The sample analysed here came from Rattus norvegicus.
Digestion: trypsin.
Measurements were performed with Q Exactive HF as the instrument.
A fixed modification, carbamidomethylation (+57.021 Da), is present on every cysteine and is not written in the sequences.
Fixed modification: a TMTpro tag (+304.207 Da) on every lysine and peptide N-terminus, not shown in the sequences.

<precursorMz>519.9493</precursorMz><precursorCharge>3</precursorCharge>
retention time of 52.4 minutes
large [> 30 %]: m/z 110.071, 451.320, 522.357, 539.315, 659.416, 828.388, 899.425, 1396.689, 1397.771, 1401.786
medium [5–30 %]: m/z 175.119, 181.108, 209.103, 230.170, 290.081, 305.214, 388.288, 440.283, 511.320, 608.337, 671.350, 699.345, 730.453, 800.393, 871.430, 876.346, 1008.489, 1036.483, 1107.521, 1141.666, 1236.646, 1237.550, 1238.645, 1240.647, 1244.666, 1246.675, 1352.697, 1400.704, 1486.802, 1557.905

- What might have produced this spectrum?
  AYCEAHAK, 99%

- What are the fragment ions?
  110.071: imm(H)
181.108: internal-AH-CO
209.103: internal-AH
290.081: internal-CE
305.214: cleaved tag
451.320: y_1
511.320: a_2
522.357: y_2
539.315: b_2
659.416: y_3
671.350: a_3
699.345: b_3
730.453: y_4
800.393: a_4
828.388: b_4
871.430: a_5
899.425: b_5
1008.489: a_6
1036.483: b_6
1107.521: b_7

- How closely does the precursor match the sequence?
  From the calculated m/z, 519.9495, an error of -0.4 ppm follows.

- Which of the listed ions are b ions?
  b2, b3, b4, b5, b6 and b7.

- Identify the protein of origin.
  Guanine nucleotide-binding protein subunit gamma (A0A9X9ZA26), residues 39 to 46 (not unique: other genes encoding it, 2).